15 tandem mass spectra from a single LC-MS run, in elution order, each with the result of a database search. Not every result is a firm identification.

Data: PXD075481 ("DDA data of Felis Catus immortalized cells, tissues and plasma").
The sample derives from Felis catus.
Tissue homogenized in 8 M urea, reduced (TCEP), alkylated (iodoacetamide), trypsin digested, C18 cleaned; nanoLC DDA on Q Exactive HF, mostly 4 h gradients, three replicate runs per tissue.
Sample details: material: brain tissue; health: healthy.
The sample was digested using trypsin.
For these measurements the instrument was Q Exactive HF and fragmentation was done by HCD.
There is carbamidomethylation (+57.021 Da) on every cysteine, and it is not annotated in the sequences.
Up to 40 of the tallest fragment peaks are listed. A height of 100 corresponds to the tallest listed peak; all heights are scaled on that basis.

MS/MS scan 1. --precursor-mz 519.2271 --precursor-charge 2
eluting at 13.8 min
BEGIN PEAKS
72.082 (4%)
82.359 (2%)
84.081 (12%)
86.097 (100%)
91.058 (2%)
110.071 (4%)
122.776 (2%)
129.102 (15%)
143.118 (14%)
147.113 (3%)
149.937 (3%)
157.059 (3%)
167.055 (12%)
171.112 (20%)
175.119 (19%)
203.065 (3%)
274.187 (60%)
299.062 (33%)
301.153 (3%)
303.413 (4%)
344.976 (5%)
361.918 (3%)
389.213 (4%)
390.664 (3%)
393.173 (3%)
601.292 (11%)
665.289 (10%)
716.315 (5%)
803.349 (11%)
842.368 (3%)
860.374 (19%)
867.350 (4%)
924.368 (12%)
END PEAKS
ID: LGSDM[Oxidation]EDVR
Posterior probability: 0.99
Modifications: oxidation on M5
Calculated monoisotopic mass: 1036.4495 Da
Mass error: -9.5 ppm
Organism: Felis catus
Order not shown by the fragments: M5-E6
Matched peaks: 175.119 (y1+), 274.187 (y2+), 389.213 (y3+), 665.289 (y5+), 390.664 (y6++), 867.350 (y7+), 924.368 (y8+), 171.112 (b2+), 601.292 (y5-CH4SO+), 716.315 (y6-CH4SO+), 803.349 (y7-CH4SO+), 860.374 (y8-CH4SO+), 143.118 (a2+), 203.065 (int. SD), 72.082 (imm. V), 86.097 (imm. L/I)

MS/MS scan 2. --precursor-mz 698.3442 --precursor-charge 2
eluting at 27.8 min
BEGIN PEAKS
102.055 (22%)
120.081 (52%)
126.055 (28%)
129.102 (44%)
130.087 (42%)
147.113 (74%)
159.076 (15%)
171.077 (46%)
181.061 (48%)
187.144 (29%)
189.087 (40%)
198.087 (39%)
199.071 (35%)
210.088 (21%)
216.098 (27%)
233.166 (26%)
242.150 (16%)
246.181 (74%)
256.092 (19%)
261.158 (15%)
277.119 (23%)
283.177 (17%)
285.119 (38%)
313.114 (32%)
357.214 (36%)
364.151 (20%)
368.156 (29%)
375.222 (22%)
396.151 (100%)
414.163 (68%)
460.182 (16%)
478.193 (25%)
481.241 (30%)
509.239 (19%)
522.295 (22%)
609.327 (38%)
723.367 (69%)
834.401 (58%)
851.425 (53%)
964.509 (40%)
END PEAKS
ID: ESGGTLQNSFEVK
Posterior probability: 0.99
Modifications: none
Calculated monoisotopic mass: 1394.6678 Da
Mass error: +4.3 ppm
Organism: Felis catus
Order not shown by the fragments: E1-T5
Matched peaks: 147.113 (y1+), 246.181 (y2+), 375.222 (y3+), 522.295 (y4+), 609.327 (y5+), 723.367 (y6+), 851.425 (y7+), 964.509 (y8+), 129.102 (y1-H2O+), 130.087 (y1-NH3+), 357.214 (y3-H2O+), 834.401 (y7-NH3+), 199.071 (b2-H2O+), 256.092 (b3-H2O+), 313.114 (b4-H2O+), 414.163 (b5-H2O+), 102.055 (a1+), 189.087 (a2+), 159.076 (int. GT), 198.087 (int. GGT-H2O), 216.098 (int. GGT), 242.150 (int. LQ), 277.119 (int. FE), 364.151 (int. SFE), 478.193 (int. NSFE), 120.081 (imm. F)

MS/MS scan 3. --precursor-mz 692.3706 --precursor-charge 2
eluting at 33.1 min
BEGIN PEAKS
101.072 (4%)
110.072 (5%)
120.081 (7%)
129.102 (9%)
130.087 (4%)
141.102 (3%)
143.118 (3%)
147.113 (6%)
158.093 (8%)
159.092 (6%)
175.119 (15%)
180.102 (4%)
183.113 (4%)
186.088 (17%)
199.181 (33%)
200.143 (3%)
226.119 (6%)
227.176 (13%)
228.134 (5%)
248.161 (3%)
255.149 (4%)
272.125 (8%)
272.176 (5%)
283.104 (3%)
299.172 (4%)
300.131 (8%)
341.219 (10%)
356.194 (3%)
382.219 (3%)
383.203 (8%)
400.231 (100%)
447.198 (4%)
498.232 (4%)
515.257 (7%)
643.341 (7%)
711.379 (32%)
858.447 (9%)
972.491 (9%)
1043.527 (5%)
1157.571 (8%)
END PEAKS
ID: LINANFPVDPQR
Posterior probability: 0.99
Modifications: none
Calculated monoisotopic mass: 1382.7306 Da
Mass error: -2.9 ppm
Organism: Felis catus
Order not shown by the fragments: P7-V8, P10-Q11
Matched peaks: 175.119 (y1+), 400.231 (y3+), 515.257 (y4+), 711.379 (y6+), 356.194 (y6++), 858.447 (y7+), 972.491 (y8+), 1043.527 (y9+), 1157.571 (y10+), 227.176 (b2+), 341.219 (b3+), 158.093 (y1-NH3+), 382.219 (y3-H2O+), 383.203 (y3-NH3+), 498.232 (y4-NH3+), 199.181 (a2+), 186.088 (int. NA), 226.119 (int. PQ), 228.134 (int. IN), 299.172 (int. INA), 300.131 (int. NAN), 447.198 (int. NANF), 101.072 (imm. Q), 120.081 (imm. F)

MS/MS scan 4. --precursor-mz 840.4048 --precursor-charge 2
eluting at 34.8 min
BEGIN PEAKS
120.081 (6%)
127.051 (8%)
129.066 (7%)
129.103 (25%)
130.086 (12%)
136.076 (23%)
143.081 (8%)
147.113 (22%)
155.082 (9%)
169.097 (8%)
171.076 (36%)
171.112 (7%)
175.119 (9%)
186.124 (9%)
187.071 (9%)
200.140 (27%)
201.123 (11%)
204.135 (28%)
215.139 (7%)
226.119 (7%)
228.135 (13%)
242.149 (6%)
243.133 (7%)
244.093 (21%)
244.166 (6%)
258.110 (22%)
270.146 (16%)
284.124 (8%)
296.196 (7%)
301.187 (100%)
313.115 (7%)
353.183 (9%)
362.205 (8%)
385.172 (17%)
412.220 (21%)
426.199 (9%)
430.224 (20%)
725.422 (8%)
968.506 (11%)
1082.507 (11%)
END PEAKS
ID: ADALQVGASQFESSAAK
Posterior probability: 0.85
Competing matches: something else (prob. 0.15)
Modifications: none
Calculated monoisotopic mass: 1678.8162 Da
Mass error: -12.6 ppm
Organism: Felis catus
Order not shown by the fragments: A1-D2, L4-V6, G7-A16
Matched peaks: 147.113 (y1+), 1082.507 (y11+), 187.071 (b2+), 258.110 (b3+), 129.103 (y1-H2O+), 130.086 (y1-NH3+), 200.140 (y2-H2O+), 201.123 (y2-NH3+), 353.183 (b4-H2O+), 120.081 (imm. F)

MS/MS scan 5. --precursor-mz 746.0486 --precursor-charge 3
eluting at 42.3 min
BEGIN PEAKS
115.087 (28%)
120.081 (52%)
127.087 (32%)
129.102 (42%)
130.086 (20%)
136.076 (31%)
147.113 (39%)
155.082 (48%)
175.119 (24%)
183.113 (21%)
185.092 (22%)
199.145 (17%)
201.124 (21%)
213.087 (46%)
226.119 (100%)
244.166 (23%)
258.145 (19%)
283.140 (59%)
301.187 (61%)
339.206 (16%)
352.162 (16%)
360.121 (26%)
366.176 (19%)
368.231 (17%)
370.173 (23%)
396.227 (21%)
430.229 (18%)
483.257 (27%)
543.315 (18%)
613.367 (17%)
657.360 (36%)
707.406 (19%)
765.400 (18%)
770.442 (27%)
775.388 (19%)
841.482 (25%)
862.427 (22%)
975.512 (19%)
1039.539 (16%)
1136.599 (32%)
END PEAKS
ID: GPQISGPQISAPDM[Oxidation]ALNLEGPK
Posterior probability: 0.99
Modifications: oxidation on M14
Calculated monoisotopic mass: 2235.1205 Da
Mass error: +1.5 ppm
Organism: Felis catus
Order not shown by the fragments: G1-P2, G6-M14
Matched peaks: 147.113 (y1+), 244.166 (y2+), 301.187 (y3+), 430.229 (y4+), 543.315 (y5+), 657.360 (y6+), 770.442 (y7+), 841.482 (y8+), 155.082 (b2+), 283.140 (b3+), 396.227 (b4+), 483.257 (b5+), 129.102 (y1-H2O+), 130.086 (y1-NH3+), 1039.539 (y10-CH4SO+), 1136.599 (y11-CH4SO+), 127.087 (a2+), 368.231 (a4+), 183.113 (int. IS-H2O), 185.092 (int. PD-CO), 201.124 (int. IS), 213.087 (int. PD), 226.119 (int. PQ), 258.145 (int. ISG), 360.121 (int. PDM[Oxidation]), 370.173 (int. SGPQ)

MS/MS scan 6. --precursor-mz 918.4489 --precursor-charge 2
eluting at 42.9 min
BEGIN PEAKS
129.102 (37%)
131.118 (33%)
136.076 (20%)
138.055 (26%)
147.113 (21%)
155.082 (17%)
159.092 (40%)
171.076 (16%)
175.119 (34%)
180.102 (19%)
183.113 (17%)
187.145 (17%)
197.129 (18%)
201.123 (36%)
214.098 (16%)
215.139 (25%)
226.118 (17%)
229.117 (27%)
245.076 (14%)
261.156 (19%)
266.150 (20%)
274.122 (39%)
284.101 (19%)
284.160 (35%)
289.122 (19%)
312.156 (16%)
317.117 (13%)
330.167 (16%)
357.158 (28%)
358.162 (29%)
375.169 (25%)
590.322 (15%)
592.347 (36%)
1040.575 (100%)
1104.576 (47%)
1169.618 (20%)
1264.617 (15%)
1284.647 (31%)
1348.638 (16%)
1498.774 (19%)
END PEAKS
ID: LCTLDEPASLATM[Oxidation]IER
Posterior probability: 0.90
Modifications: oxidation on M13
Calculated monoisotopic mass: 1834.8805 Da
Mass error: +1.5 ppm
Organism: Felis catus
Order not shown by the fragments: L1-C2, D5-E6, P7-E15
Matched peaks: 175.119 (y1+), 1104.576 (y10+), 1348.638 (y12+), 274.122 (b2+), 375.169 (b3+), 1040.575 (y10-CH4SO+), 1169.618 (y11-CH4SO+), 1284.647 (y12-CH4SO+), 1498.774 (y14-CH4SO+), 357.158 (b3-H2O+)

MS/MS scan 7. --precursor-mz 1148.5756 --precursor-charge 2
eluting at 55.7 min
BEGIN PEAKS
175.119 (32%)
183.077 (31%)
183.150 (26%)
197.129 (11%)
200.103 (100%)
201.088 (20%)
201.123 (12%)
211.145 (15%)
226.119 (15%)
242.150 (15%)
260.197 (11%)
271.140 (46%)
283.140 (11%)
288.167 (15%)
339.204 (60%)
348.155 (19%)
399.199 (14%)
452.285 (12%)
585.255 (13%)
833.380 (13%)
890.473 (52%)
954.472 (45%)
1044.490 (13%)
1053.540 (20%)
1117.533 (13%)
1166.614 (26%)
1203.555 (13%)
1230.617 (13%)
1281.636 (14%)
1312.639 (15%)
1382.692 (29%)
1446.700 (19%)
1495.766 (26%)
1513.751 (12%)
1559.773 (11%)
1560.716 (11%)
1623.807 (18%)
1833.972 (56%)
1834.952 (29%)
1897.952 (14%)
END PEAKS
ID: AQAQPIQLTDLYPGM[Oxidation]TYTLR
Posterior probability: 0.90
Modifications: oxidation on M15
Calculated monoisotopic mass: 2295.1569 Da
Mass error: -8.8 ppm
Organism: Felis catus
Order not shown by the fragments: A1-Q2, P5-Q7, T9-D10, P13-L19
Matched peaks: 175.119 (y1+), 954.472 (y8+), 1117.533 (y9+), 1230.617 (y10+), 1446.700 (y12+), 1559.773 (y13+), 200.103 (b2+), 271.140 (b3+), 399.199 (b4+), 890.473 (y8-CH4SO+), 1053.540 (y9-CH4SO+), 1166.614 (y10-CH4SO+), 1382.692 (y12-CH4SO+), 1833.972 (y16-CH4SO+), 183.077 (b2-NH3+), 339.204 (int. QPI), 452.285 (int. PIQL)

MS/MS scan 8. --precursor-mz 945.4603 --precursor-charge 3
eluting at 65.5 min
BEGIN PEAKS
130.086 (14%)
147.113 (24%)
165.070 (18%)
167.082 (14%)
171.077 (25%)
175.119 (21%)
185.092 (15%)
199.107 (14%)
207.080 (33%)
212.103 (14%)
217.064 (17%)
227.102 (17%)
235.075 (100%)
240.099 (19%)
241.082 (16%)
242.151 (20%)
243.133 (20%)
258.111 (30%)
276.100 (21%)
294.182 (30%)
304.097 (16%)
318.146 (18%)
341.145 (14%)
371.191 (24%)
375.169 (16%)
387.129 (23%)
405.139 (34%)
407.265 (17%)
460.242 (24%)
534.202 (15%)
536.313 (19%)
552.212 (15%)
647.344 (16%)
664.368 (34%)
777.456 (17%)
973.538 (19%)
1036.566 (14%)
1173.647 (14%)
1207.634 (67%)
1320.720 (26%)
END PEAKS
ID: [Acetyl]-SEEQTGQSEGSSQAGGVTVSDIQELIR
Posterior probability: 0.60
Competing matches: something else (prob. 0.40)
Matched peaks: 175.119 (y1+), 973.538 (y8+), 1173.647 (y10+), 241.082 (b2-H2O+)

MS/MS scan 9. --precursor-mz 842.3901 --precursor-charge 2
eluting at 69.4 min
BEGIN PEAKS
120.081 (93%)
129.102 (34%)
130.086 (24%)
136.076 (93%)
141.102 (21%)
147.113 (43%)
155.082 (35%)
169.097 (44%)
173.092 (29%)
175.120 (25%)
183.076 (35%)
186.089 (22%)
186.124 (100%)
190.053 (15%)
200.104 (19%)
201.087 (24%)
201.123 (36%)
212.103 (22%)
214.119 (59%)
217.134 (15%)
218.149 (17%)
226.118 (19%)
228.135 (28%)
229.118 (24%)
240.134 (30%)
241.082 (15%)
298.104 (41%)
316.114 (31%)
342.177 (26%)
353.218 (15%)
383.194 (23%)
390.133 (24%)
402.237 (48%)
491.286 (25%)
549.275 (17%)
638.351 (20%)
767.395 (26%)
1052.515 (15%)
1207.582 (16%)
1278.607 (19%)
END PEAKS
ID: NVQAEEM[Oxidation]VEFSSGLK
Posterior probability: 0.90
Modifications: oxidation on M7
Calculated monoisotopic mass: 1682.7822 Da
Mass error: -9.8 ppm
Organism: Felis catus
Order not shown by the fragments: N1-V2, A4-V8, S11-L14
Matched peaks: 147.113 (y1+), 491.286 (y5+), 638.351 (y6+), 767.395 (y7+), 214.119 (b2+), 342.177 (b3+), 129.102 (y1-H2O+), 130.086 (y1-NH3+), 1207.582 (y11-CH4SO+), 186.124 (a2+), 120.081 (imm. F)

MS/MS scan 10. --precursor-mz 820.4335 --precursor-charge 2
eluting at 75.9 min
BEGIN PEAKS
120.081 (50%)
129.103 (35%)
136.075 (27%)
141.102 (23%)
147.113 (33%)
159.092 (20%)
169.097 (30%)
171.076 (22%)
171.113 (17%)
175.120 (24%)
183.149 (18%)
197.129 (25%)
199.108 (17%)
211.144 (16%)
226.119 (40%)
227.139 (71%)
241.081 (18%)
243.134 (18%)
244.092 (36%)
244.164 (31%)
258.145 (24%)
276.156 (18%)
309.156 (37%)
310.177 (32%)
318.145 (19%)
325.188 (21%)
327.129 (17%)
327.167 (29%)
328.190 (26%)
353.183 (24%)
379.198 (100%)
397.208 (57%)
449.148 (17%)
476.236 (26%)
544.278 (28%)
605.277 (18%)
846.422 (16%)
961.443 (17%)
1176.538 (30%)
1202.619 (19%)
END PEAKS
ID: LPQVAEEISGPLTSAK
Posterior probability: 0.60
Competing matches: something else (prob. 0.40)
Matched peaks: 147.113 (y1+), 1202.619 (y12+), 211.144 (b2+), 129.103 (y1-H2O+), 183.149 (a2+)

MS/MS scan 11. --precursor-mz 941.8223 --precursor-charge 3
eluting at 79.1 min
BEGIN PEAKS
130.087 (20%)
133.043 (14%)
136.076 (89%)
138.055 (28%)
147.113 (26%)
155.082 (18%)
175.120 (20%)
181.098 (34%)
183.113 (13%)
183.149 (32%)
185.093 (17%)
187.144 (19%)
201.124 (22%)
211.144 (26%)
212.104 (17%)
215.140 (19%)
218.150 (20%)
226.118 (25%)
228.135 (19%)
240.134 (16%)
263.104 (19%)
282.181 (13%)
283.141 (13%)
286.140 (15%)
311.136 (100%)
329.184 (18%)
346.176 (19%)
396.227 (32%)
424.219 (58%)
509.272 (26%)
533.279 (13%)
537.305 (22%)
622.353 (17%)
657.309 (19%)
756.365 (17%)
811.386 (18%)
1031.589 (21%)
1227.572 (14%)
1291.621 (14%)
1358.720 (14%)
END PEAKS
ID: NPNAM[Oxidation]LVNLEDPLASTYQDVLYQAK
Posterior probability: 0.90
Modifications: oxidation on M5
Calculated monoisotopic mass: 2822.3797 Da
Mass error: +23.2 ppm
Organism: Felis catus
Order not shown by the fragments: N1-P2, N3-L6, N8-D11, P12-V20, Y22-Q23
Matched peaks: 147.113 (y1+), 218.150 (y2+), 509.272 (y4+), 622.353 (y5+), 212.104 (b2+), 657.309 (b6+), 756.365 (b7+), 1227.572 (b11+), 130.087 (y1-NH3+), 201.124 (y2-NH3+), 329.184 (y3-NH3+), 282.181 (int. PLA), 283.141 (int. PNA), 136.076 (imm. Y)

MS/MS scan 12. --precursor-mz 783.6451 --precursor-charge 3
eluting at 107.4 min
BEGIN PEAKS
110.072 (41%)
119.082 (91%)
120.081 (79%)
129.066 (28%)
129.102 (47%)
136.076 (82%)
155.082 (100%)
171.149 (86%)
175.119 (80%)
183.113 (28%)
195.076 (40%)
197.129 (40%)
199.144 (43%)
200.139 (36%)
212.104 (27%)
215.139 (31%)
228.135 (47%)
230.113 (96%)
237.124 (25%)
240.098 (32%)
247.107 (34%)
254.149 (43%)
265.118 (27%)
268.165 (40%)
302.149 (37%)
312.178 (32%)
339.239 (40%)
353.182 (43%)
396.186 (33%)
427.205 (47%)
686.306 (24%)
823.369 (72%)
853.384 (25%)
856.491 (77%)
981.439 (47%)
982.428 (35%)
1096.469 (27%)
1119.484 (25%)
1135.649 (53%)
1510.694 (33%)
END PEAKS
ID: TQYEAM[Oxidation]AASNM[Oxidation]HEAEEWYR
Posterior probability: 0.90
Modifications: oxidation on M6 and oxidation on M11
Calculated monoisotopic mass: 2347.9474 Da
Mass error: -14.4 ppm
Organism: Felis catus
Order not shown by the fragments: T1-Q2, Y3-M11, A14-Y18
Matched peaks: 175.119 (y1+), 853.384 (y6+), 982.428 (y7+), 1119.484 (y8+), 230.113 (b2+), 212.104 (b2-H2O+), 110.072 (imm. H), 136.076 (imm. Y)

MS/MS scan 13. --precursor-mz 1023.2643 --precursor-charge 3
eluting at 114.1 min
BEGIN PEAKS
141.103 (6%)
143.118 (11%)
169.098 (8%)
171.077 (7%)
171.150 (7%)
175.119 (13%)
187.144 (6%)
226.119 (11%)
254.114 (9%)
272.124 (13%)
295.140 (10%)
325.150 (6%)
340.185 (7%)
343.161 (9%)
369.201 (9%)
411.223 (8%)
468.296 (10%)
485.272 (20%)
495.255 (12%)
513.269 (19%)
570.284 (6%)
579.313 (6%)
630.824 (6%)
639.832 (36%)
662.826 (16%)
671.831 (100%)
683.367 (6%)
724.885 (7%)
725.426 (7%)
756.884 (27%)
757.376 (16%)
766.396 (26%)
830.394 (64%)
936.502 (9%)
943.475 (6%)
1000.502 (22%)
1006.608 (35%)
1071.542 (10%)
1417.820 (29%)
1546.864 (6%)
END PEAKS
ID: VVGGSVPLEASVLVTIEPAGSVPALGVTPPVR
Posterior probability: 0.60
Competing matches: something else (prob. 0.40)
Matched peaks: 175.119 (y1+), 468.296 (y4+), 725.426 (y7+), 1006.608 (y10+), 1417.820 (y15+), 1546.864 (y16+), 171.150 (a2+)

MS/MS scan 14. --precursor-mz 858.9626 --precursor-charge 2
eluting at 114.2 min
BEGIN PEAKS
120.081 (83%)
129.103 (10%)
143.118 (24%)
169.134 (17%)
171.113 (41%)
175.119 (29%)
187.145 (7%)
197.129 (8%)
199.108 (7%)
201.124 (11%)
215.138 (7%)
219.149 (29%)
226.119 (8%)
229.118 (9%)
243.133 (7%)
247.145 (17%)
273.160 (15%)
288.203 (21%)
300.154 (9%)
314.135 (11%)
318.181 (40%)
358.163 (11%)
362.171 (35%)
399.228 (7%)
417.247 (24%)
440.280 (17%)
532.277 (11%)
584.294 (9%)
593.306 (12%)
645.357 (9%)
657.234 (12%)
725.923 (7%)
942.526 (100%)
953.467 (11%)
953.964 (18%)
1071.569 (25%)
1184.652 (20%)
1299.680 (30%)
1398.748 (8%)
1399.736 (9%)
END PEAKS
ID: AVFVDLEPTVIDEIR at M+1
Posterior probability: 0.90
Modifications: none
Calculated monoisotopic mass: 1714.9142 Da
Order not shown by the fragments: A1-V2, P8-V10
Matched peaks: 175.119 (y1+), 288.203 (y2+), 942.526 (y8+), 1398.748 (y12+), 171.113 (b2+), 318.181 (b3+), 417.247 (b4+), 532.277 (b5+), 645.357 (b6+), 1071.569 (b10+), 1184.652 (b11+), 1299.680 (b12+), 143.118 (a2+), 199.108 (int. PT), 201.124 (int. TV), 215.138 (int. LE-CO), 219.149 (int. VF-CO), 229.118 (int. DL), 243.133 (int. LE), 247.145 (int. VF), 358.163 (int. DLE), 362.171 (int. FVD), 120.081 (imm. F)

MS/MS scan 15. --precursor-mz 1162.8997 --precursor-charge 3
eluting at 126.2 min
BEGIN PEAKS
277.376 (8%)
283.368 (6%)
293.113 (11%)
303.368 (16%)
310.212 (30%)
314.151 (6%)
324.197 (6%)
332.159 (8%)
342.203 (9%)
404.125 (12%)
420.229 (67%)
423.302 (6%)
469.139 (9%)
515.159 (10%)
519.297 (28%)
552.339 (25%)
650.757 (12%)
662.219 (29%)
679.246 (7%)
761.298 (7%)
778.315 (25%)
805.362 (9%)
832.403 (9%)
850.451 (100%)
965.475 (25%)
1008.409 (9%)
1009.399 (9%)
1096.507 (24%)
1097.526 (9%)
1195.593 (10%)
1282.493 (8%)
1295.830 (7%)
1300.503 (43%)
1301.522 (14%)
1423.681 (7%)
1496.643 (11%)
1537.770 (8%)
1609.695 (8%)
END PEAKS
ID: QCDQFVTEYEPVLIEVLVEVMDPSFVCLK
Posterior probability: 0.99
Modifications: only the fixed ones
Calculated monoisotopic mass: 3485.6809 Da
Mass error: -1.0 ppm
Organism: Felis catus
Order not shown by the fragments: Q1-D3, Q4-F5, T7-E8, Y9-E10, P11-V12, I14-L17, V18-E19, P23-F25, C27-K29
Matched peaks: 420.229 (y3+), 519.297 (y4+), 850.451 (y7+), 965.475 (y8+), 1096.507 (y9+), 1195.593 (y10+), 1423.681 (y12+), 404.125 (b3+), 679.246 (b5+), 778.315 (b6+), 1008.409 (b8+), 1300.503 (b10+), 1496.643 (b12+), 1609.695 (b13+), 515.159 (b4-NH3+), 662.219 (b5-NH3+), 761.298 (b6-NH3+), 1282.493 (b10-H2O+), 293.113 (int. EY), 310.212 (int. PVL), 314.151 (int. PSF-H2O), 332.159 (int. PSF), 342.203 (int. IEV), 552.339 (int. PVLIE)